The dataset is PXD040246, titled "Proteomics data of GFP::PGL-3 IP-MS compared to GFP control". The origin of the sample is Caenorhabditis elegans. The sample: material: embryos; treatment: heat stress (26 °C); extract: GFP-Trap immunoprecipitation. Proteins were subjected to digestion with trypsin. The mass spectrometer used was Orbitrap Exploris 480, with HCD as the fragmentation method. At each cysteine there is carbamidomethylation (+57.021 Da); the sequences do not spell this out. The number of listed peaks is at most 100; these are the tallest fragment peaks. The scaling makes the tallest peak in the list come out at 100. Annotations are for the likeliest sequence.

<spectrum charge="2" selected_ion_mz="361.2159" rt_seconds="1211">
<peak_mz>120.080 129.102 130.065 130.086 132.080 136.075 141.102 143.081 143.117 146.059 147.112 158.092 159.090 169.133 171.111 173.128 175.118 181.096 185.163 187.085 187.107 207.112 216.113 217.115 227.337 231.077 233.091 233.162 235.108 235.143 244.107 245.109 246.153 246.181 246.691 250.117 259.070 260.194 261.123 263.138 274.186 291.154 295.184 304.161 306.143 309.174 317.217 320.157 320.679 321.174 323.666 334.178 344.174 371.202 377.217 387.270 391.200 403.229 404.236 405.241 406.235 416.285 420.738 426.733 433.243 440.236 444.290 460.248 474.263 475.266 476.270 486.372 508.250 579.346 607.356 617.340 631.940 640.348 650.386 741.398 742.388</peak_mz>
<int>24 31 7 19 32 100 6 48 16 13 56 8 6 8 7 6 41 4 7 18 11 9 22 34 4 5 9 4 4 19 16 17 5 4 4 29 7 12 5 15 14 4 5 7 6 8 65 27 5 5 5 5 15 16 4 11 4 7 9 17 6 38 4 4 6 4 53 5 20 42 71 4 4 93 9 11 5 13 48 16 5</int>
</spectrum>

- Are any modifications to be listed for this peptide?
  No, none to report.

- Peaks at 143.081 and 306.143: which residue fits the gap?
  The separation is 163.062, consistent with tyrosine (Y) at residue mass 163.063.

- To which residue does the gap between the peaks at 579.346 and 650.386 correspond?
  The match is alanine (A): gap 71.040, residue mass 71.037.

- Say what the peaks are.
  y1 147.112
y2 260.194
y3 317.217
y4 416.285
y5 579.346
y6 650.386
b2 143.081
b3 306.143
y1-H2O 129.102
y1-NH3 130.086
int. YVG 320.157
int. YVGL 433.243
immonium Y 136.075

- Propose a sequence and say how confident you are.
  AAYVGLK - 99%

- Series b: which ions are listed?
  b2 and b3.

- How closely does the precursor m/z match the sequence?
  Since the calculated m/z is 361.2158, the error works out to +0.3 ppm.

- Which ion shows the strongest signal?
  The peak at m/z 136.075 is assigned to immonium Y, which represents the immonium ion of tyrosine.